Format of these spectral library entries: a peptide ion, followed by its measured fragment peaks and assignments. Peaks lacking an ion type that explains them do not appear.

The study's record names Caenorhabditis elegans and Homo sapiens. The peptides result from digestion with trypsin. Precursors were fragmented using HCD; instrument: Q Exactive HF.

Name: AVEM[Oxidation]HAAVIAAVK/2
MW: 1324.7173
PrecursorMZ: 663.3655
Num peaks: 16
102.054 11 imm E
110.071 42 imm H
129.102 78 y1-H2O
130.086 54 y1-NH3
143.117 58 a2
147.113 100 y1
171.112 40 b2
246.180 23 y2
300.154 19 b3
317.220 13 y3
501.340 14 y5
726.322 13 b7
742.474 13 y8
825.397 22 b8
879.545 26 y9
1009.505 17 b10
Confidence: 0.99